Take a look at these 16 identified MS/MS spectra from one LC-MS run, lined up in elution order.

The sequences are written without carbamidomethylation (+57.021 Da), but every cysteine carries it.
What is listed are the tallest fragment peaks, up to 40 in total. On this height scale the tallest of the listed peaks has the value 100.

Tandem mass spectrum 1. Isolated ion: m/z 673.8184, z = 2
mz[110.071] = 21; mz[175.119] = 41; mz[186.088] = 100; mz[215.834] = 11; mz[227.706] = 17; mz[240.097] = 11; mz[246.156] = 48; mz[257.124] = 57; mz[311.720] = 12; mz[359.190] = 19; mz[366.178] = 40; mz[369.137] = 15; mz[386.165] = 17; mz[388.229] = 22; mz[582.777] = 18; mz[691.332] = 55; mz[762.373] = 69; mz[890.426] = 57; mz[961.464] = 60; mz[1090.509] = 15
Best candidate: ANAEAQASSEAAAR
Reliability: near certain, 99%
Mass error: +0.0 ppm; From protein: Response regulator receiver domain/DnaJ domain protein (MXAN_1429, Q1DCD7); Location: 1009-1022; Order not shown by the fragments: A1-N2, S8-E10
Fragment annotation: b2 at 186.088, y8 at 762.373, y10 at 961.464, y9 at 890.426, b3 at 257.124, y7 at 691.332, y2 at 246.156, y1 at 175.119, y4 at 388.229, b4 at 386.165, y11 at 1090.509, b4-17 at 369.137, b3-17 at 240.097

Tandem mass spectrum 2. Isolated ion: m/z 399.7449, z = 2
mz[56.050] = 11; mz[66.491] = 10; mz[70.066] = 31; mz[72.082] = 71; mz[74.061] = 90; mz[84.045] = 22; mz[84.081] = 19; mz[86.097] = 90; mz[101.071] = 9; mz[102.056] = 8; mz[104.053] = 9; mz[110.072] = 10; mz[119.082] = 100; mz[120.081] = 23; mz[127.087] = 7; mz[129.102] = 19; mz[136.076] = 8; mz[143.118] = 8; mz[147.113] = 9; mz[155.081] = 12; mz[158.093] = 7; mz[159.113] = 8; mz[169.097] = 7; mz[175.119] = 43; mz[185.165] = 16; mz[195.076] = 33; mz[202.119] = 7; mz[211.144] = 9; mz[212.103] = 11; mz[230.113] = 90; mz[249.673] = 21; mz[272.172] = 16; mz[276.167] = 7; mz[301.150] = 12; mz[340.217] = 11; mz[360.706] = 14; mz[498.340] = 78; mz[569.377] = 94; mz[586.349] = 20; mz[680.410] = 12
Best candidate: TQAPLIR
Reliability: very likely, 95%
Mass error: -0.9 ppm; From protein: Radical SAM core domain-containing protein (MXAN_6263, Q1CYY1); Location: 300-306; Order not shown by the fragments: T1-Q2, P4-I6
Fragment annotation: y5 at 569.377, a1 at 74.061, immonium L/I at 86.097, b2 at 230.113, y4 at 498.340, y1 at 175.119, immonium P at 70.066, immonium Q-17 at 84.045, y4^2 at 249.673, y6-17 at 680.410, b3 at 301.150, b2-18 at 212.103, internal-PL at 211.144, immonium Q at 101.071, internal-AP at 169.097, y1-17 at 158.093, a2 at 202.119

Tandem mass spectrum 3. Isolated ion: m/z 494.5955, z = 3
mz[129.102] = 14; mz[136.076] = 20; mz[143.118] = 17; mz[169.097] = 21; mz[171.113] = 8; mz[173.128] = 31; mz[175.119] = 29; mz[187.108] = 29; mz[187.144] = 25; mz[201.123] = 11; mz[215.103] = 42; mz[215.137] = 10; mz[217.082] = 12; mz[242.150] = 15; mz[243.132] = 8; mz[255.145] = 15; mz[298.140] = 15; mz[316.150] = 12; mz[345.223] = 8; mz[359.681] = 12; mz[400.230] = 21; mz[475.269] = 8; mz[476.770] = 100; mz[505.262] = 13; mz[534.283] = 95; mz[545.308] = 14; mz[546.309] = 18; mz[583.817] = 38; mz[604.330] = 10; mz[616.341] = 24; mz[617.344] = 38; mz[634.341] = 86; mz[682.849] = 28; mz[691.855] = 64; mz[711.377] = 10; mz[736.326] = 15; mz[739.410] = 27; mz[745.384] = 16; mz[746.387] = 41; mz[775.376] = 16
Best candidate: VDTVDGRPLEGAPR
Reliability: near certain, 99%
Mass error: +0.9 ppm; From protein: Transcription termination factor Rho (rho, Q1D9H4); Location: 269-282; Order not shown by the fragments: G6-R7, P8-E10, G11-P13
Fragment annotation: y9^2 at 476.770, y10^2 at 534.283, y12^2 at 634.341, y13^2 at 691.855, b2 at 215.103, y11^2 at 583.817, internal-TV-28 at 173.128, a2 at 187.108, y1 at 175.119, y13-18^2 at 682.849, y7 at 739.410, y4 at 400.230, internal-AP at 169.097, b3-18 at 298.140, y2-17 at 255.145, b3 at 316.150, internal-DT at 217.082, internal-TV at 201.123, internal-LE-28 at 215.137, internal-LE at 243.132
Likely co-fragmented peptide: AGLEAAEVAR/2 at m/z 493.77, with b3 at 242.150, y3 at 345.223, y5 at 545.308, y6 at 616.341, y7 at 745.384

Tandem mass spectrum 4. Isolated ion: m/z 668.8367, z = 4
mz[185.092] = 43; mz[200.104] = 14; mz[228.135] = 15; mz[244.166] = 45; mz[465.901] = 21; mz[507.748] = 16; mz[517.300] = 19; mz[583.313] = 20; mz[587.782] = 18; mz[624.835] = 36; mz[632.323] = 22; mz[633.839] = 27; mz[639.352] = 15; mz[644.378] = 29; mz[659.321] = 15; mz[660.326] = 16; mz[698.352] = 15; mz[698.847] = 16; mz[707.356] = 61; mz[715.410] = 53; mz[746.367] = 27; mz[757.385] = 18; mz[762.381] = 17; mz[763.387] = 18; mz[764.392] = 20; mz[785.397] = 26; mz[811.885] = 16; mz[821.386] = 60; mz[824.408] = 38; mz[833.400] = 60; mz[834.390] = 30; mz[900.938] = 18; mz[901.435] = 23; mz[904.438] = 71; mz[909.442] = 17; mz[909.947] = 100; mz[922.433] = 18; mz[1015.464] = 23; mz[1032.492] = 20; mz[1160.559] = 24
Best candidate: KVKPGNPLDTDTM[Oxidation]VGAQASNDQLEK
Reliability: near certain, 99%
Mass error: +2.0 ppm; From protein: Aldehyde dehydrogenase family protein (MXAN_5040, Q1D2C8); Location: 327-351; Order not shown by the fragments: K1-T10, Q22-K25
Fragment annotation: y8 at 904.438, b13^2 at 707.356, y7 at 833.400, b12-18^2 at 624.835, b12^2 at 633.839, y6 at 746.367, b15^2 at 785.397, y11 at 1160.559, y9-17 at 1015.464, y5 at 632.323, b11^2 at 583.313, y9 at 1032.492, y4 at 517.300, y15^2 at 811.885, y9-18^2 at 507.748, b13-17^2 at 698.847, b13-18^2 at 698.352, internal-VGA at 228.135, internal-AQ at 200.104

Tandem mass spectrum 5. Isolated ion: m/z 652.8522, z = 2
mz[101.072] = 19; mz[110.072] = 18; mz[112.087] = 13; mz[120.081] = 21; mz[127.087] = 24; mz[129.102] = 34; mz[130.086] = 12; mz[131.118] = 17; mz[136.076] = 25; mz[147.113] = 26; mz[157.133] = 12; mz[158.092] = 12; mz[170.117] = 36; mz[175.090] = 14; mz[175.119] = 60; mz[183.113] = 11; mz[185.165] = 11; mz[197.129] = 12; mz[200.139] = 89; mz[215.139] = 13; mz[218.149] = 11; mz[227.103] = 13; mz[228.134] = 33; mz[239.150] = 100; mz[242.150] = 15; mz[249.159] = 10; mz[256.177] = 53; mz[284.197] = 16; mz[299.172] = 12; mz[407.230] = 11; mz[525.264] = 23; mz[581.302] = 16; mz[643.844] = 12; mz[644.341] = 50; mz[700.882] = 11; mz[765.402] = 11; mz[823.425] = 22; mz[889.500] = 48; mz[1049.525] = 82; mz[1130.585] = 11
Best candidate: VRPELETFSAR
Reliability: very likely, 90%
Mass error: +1.1 ppm; From protein: Glucosylglycerol-phosphate synthase (otsAB, Q1DD22); Location: 580-590; Order not shown by the fragments: V1-R2, P3-E4, L5-E6, T7-A10
Fragment annotation: b2-17 at 239.150, y9 at 1049.525, y1 at 175.119, b2 at 256.177, parent-17^2 at 644.341, y9^2 at 525.264, y7 at 823.425, immonium F at 120.081, y5 at 581.302, internal-PE at 227.103, immonium R-17 at 112.087, y1-17 at 158.092, parent-18^2 at 643.844, b10 at 1130.585

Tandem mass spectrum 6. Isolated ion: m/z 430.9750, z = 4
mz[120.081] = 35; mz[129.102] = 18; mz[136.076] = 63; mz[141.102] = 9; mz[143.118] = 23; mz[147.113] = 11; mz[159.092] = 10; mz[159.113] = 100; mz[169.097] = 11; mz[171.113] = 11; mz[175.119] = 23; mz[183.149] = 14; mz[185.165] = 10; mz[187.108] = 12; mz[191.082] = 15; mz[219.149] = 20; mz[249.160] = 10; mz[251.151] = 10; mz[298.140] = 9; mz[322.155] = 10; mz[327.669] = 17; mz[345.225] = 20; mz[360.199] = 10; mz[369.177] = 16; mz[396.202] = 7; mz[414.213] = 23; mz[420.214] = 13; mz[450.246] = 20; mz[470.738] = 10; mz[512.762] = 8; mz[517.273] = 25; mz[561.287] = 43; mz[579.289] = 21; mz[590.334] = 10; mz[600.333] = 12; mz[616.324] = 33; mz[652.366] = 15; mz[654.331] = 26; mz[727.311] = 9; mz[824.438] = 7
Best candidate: SVYLHPAEAVHGDLGR
Reliability: near certain, 99%
Mass error: +0.9 ppm; From protein: GutQ protein (gutQ, Q1CZW3); Location: 100-115; Order not shown by the fragments: S1-V2, Y3-L4, A7-E8, A9-V10, G12-D13, L14-G15
Fragment annotation: a2 at 159.113, immonium Y at 136.076, y11^2 at 561.287, y6 at 654.331, y5 at 517.273, y1 at 175.119, internal-AV-28 at 143.118, internal-YLH at 414.213, y3 at 345.225, y6^2 at 327.669, internal-PAEA at 369.177, y12^3 at 420.214, b2 at 187.108, internal-AV at 171.113, b2-18 at 169.097, internal-LH at 251.151, internal-PAE at 298.140, y10^2 at 512.762, y8 at 824.438

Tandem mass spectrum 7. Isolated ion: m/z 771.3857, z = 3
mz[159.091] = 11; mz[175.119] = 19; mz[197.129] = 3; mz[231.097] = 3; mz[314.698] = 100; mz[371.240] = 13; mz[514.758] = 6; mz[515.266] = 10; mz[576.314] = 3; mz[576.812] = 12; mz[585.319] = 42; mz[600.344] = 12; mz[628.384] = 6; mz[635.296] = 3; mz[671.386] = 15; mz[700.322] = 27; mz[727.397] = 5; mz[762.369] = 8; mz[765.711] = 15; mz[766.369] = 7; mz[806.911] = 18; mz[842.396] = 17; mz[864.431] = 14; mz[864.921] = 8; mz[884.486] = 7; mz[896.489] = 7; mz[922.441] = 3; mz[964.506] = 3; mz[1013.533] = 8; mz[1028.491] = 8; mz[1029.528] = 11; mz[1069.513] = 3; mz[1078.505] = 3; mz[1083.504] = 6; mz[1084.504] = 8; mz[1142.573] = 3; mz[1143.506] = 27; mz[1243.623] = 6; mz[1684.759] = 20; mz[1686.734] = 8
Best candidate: RLAEDDAAWDQQGLDTRPVR
Reliability: very likely, 90%
Mass error: +2.1 ppm; From protein: Non-ribosomal peptide synthase/polyketide synthase (MXAN_4299, Q1D4E9); Location: 500-519; Order not shown by the fragments: L2-D5, Q11-D15, T16-R17, P18-V19
Fragment annotation: y5^2 at 314.698, y10^2 at 585.319, b10 at 1143.506, b6 at 700.322, b15 at 1684.759, y1 at 175.119, y14^2 at 806.911, b8 at 842.396, parent-17^3 at 765.711, y15^2 at 864.431, y3 at 371.240, y10-17^2 at 576.812, immonium W at 159.091, b9 at 1028.491, y8-17 at 896.489, y5 at 628.384, b19^2 at 1069.513, y10-18^2 at 576.314, y19^2 at 1078.505, internal-PV at 197.129

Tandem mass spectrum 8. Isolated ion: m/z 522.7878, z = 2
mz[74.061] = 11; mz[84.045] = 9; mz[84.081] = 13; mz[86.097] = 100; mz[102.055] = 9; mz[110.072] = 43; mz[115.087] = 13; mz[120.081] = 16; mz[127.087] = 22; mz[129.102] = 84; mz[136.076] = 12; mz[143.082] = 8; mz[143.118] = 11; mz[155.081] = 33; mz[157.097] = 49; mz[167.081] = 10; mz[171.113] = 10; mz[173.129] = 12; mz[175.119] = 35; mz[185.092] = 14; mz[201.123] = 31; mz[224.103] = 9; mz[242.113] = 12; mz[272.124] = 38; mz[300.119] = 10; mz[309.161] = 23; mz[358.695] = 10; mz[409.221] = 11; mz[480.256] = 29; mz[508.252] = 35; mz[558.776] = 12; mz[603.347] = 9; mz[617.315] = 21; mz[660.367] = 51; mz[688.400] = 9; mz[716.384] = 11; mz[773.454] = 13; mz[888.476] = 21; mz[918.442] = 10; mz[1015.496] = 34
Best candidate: GVDLGTVVER
Reliability: near certain, 99%
Mass error: -0.1 ppm; From protein: Heavy metal efflux pump, CzcA family (MXAN_3449, Q1D6S7); Location: 822-831; Order not shown by the fragments: G1-V2, T6-E9
Fragment annotation: immonium L/I at 86.097, a2 at 129.102, y6 at 660.367, b2 at 157.097, b3 at 272.124, y1 at 175.119, internal-TV at 201.123, y8 at 888.476, y7 at 773.454, internal-TV-28 at 173.129, immonium T at 74.061, internal-LG-28 at 143.118, internal-LG at 171.113, y5 at 603.347, immonium E at 102.055, immonium E-18 at 84.045

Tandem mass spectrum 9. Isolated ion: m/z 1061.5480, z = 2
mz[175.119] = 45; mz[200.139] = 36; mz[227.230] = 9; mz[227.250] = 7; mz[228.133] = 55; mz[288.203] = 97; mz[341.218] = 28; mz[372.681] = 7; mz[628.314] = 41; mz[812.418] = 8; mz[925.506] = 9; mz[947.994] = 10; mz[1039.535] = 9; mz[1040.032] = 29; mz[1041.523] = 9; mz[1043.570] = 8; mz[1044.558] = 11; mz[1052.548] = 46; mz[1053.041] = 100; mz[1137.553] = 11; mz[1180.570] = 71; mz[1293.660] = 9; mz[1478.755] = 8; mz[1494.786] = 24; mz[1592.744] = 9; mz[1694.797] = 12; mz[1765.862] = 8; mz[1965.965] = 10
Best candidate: NILATGGGGALPGMQRPGGGAGGR
Reliability: very likely, 90%
Mass error: -2.2 ppm; Order not shown by the fragments: N1-I2, A4-A10, P12-R16, P17-G23
Fragment annotation: parent-17^2 at 1053.041, y13-17 at 1180.570, b2 at 228.133, parent-18^2 at 1052.548, y1 at 175.119, y8 at 628.314, a2 at 200.139, b3 at 341.218, b16 at 1494.786, y22^2 at 947.994, b11 at 925.506, y14-17 at 1293.660, y19-17 at 1592.744, b10 at 812.418

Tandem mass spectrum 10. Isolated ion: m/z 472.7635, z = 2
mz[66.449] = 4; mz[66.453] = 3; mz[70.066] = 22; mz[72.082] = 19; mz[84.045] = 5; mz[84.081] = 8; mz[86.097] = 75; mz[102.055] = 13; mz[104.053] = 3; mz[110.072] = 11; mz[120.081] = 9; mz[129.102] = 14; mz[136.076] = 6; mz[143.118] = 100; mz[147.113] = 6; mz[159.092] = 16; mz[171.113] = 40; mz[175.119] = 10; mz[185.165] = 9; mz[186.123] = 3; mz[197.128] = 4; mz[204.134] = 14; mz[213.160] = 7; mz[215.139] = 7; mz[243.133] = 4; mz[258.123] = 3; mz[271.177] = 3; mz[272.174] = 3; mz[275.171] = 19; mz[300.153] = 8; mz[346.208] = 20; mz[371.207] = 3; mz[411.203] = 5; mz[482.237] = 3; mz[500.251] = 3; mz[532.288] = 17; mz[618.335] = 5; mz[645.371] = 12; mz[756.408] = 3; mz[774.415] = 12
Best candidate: GLELWAAGK
Reliability: near certain, 99%
Mass error: -0.3 ppm; From protein: Lipoprotein, BMP family (MXAN_5711, Q1D0H4); Location: 65-73; Order not shown by the fragments: G1-L2
Fragment annotation: a2 at 143.118, immonium L/I at 86.097, b2 at 171.113, y4 at 346.208, y3 at 275.171, y5 at 532.288, immonium W at 159.092, y2 at 204.134, y1-18 at 129.102, immonium E at 102.055, y6 at 645.371, y7 at 774.415, immonium K-17 at 84.081, b3 at 300.153, internal-LE-28 at 215.139, y1 at 147.113, immonium E-18 at 84.045, internal-LE at 243.133, y7-18 at 756.408, internal-LWA at 371.207, internal-ELWA at 500.251, y2-18 at 186.123, internal-WA at 258.123

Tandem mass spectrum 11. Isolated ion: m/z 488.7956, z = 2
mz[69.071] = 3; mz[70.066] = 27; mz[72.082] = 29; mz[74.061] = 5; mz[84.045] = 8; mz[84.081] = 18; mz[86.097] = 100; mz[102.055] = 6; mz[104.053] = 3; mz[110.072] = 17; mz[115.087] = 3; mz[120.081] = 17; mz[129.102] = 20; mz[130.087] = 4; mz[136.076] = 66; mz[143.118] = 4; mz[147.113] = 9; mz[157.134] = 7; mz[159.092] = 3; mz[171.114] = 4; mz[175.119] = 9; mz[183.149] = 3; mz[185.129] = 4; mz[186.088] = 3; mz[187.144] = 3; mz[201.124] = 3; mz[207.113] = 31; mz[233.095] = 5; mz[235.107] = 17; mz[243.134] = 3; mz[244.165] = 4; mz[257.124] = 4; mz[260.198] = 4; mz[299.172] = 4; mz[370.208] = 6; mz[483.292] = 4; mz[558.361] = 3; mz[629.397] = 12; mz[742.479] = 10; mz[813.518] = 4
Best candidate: YAIANALLK
Reliability: near certain, 99%
Mass error: +1.4 ppm; From protein: Uncharacterized protein (MXAN_0085, Q1DG55); Location: 108-116; Order not shown by the fragments: N5-L7
Fragment annotation: immonium L/I at 86.097, immonium Y at 136.076, a2 at 207.113, y1-18 at 129.102, immonium K-17 at 84.081, b2 at 235.107, y6 at 629.397, y7 at 742.479, y1 at 147.113, internal-AI-28 at 157.134, internal-AIAN at 370.208, y1-17 at 130.087, internal-ANA at 257.124, y8 at 813.518, y2 at 260.198, internal-IAN at 299.172, internal-AI at 185.129, internal-AN at 186.088, y5 at 558.361

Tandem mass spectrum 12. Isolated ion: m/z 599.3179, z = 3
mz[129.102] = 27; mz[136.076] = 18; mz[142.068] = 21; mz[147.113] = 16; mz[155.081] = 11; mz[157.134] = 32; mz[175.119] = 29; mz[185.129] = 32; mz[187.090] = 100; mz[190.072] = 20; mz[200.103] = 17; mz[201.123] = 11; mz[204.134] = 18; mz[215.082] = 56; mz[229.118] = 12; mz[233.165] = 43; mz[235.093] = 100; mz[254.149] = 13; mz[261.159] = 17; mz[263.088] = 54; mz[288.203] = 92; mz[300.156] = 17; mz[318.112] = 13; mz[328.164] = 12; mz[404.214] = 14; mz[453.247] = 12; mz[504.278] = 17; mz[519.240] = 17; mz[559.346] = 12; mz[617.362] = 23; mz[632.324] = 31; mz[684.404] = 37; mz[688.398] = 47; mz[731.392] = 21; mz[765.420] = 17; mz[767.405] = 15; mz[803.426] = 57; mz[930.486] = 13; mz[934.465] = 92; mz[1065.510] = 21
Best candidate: ALVEAEPGVAQVLDAEGK
Reliability: near certain, 99%
Mass error: -2.5 ppm; From protein: Type I phosphodiesterase/nucleotide pyrophosphatase family protein (MXAN_4303, Q1D4E5); Location: 303-320; Order not shown by the fragments: A1-L2, V3-V9, A10-Q11, A15-E16
Fragment annotation: a2 at 157.134, b2 at 185.129, y6 at 632.324, y1-18 at 129.102, y7 at 731.392, y2 at 204.134, y5 at 519.240, y1 at 147.113, y4 at 404.214, y9 at 930.486

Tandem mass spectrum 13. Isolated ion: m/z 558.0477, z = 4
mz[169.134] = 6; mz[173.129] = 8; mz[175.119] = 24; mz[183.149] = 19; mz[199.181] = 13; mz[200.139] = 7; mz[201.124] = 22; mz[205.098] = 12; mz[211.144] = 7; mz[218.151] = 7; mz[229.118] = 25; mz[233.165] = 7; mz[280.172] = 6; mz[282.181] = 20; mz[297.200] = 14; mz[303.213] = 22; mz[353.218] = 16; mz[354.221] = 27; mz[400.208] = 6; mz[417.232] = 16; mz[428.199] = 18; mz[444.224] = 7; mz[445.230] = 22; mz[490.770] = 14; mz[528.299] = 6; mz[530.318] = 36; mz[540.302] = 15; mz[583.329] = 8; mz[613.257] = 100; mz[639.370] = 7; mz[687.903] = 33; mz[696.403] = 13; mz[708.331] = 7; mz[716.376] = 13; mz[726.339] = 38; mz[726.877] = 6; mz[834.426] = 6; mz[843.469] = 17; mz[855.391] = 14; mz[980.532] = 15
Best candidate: ERPDDIEPLALHFLEVHAK
Reliability: near certain, 99%
Mass error: +1.2 ppm; From protein: Sigma-54 dependent DNA-binding response regulator FrgC (frgC, Q1DD85); Location: 313-331; Order not shown by the fragments: E1-D5, L9-L11, E15-H17, A18-K19
Fragment annotation: b5 at 613.257, b6 at 726.339, y12^2 at 687.903, internal-DI at 229.118, y2-17 at 201.124, internal-PLA at 282.181, internal-PL-28 at 183.149, b7^2 at 428.199, y7 at 843.469, y8 at 980.532, b7 at 855.391, y8^2 at 490.770, y6 at 696.403, y5 at 583.329, y2 at 218.151, internal-PL at 211.144, b6-18 at 708.331, y11^2 at 639.370, y2-18 at 200.139

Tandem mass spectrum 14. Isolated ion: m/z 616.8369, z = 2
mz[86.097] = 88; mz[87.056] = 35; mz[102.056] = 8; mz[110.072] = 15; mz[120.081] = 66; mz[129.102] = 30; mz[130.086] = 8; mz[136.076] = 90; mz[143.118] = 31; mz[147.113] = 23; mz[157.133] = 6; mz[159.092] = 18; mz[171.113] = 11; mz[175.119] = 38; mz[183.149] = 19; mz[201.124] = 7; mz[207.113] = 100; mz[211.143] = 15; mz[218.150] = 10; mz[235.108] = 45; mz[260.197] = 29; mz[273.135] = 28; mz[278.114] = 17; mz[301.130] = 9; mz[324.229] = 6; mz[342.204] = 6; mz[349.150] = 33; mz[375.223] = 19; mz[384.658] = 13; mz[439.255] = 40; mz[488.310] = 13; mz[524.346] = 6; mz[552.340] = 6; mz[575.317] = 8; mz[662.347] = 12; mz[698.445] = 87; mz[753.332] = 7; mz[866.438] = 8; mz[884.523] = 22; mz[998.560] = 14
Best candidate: AYNWPILDLK
Reliability: near certain, 99%
Mass error: -0.7 ppm; From protein: HAD-superfamily subfamily IB hydrolase, TIGR01490 (MXAN_1530, Q1DC41); Location: 212-221; Order not shown by the fragments: A1-Y2, P5-I6
Fragment annotation: a2 at 207.113, immonium Y at 136.076, immonium L/I at 86.097, y6 at 698.445, b2 at 235.108, internal-PILD at 439.255, immonium N at 87.056, b3 at 349.150, y1-18 at 129.102, y2 at 260.197, internal-NW-28 at 273.135, y1 at 147.113, y7 at 884.523, internal-PI-28 at 183.149, y3 at 375.223, immonium W at 159.092, internal-YN at 278.114, internal-PI at 211.143, y8 at 998.560, y4 at 488.310, internal-NW at 301.130, y1-17 at 130.086, internal-PILDL at 552.340, internal-ILD at 342.204, internal-PIL at 324.229

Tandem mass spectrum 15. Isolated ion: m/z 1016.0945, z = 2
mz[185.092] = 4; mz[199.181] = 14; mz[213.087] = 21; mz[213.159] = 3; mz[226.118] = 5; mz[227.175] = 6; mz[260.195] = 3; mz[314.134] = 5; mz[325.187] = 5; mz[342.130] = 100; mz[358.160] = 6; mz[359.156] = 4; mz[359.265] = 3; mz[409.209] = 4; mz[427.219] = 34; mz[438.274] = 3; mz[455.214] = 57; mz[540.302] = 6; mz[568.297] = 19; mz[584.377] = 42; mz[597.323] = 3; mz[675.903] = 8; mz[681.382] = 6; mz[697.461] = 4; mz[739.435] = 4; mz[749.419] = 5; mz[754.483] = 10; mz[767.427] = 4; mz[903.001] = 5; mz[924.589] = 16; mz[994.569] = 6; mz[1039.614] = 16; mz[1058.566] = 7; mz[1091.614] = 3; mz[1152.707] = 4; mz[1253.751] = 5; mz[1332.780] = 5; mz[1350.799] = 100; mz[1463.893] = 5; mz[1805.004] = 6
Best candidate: IIPDEIPTIDGLGLPQVLK
Reliability: near certain, 99%
Mass error: +4.0 ppm; Order not shown by the fragments: P3-E5, G11-L12, P15-Q16, L18-K19
Fragment annotation: y13 at 1350.799, internal-PDE at 342.130, internal-IPDE at 455.214, y5 at 584.377, internal-PTID at 427.219, internal-PD at 213.087, b5 at 568.297, y9 at 924.589, y10 at 1039.614, a2 at 199.181, y7 at 754.483, y13^2 at 675.903, b6 at 681.382, b2 at 227.175, a5 at 540.302, y17 at 1805.004, internal-DEI at 358.160, y12 at 1253.751, internal-PQV at 325.187, y17^2 at 903.001, internal-PQ at 226.118, y13-18 at 1332.780, y14 at 1463.893, internal-PD-28 at 185.092, y11 at 1152.707, y6 at 697.461, internal-VL at 213.159, y3 at 359.265, internal-LPQV at 438.274, internal-PTIDGL at 597.323, y2 at 260.195

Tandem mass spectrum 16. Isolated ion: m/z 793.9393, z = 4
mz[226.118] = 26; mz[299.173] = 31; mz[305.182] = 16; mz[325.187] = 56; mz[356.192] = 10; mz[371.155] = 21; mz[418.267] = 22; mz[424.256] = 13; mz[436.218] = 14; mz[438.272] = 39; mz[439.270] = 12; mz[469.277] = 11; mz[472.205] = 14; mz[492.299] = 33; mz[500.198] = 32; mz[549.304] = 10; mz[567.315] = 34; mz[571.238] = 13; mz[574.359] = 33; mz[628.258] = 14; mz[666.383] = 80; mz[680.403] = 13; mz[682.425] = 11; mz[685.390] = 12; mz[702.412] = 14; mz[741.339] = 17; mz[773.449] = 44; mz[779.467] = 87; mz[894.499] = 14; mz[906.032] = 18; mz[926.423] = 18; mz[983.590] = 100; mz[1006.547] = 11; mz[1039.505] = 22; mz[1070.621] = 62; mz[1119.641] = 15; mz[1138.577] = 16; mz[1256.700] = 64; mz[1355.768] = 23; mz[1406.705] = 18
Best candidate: VIEPQVIPASDEAGLGQIVWSPIAQGVLTGK
Reliability: very likely, 90%
Mass error: +3.2 ppm; From protein: Oxidoreductase, aldo/keto reductase family (MXAN_6482, Q1CYB9); Location: 185-215; Order not shown by the fragments: V1-Q5, P8-G14, L15-I18, P22-I23, G26-V27, T29-K31
Fragment annotation: y10 at 983.590, b7 at 779.467, b6 at 666.383, y12 at 1256.700, y11 at 1070.621, internal-PQV at 325.187, y8 at 773.449, internal-PQVI at 438.272, b5 at 567.315, y10^2 at 492.299, y6 at 574.359, internal-PASDE at 500.198, internal-LGQ at 299.173, internal-PQ at 226.118, y13 at 1355.768, y4 at 418.267, internal-PASD at 371.155, b14 at 1406.705, y3 at 305.182, y7 at 702.412, internal-PASDEA at 571.238, y7-17 at 685.390, b5-18 at 549.304, internal-GLGQ at 356.192

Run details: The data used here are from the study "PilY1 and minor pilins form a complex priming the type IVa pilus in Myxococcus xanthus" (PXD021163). Organism: Myxococcus xanthus DK 1622. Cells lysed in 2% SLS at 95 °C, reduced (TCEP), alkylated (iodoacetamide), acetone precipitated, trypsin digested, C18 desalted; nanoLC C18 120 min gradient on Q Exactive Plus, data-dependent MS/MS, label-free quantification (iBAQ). Sample details: strain: DK1622 derivative. The protease here was trypsin.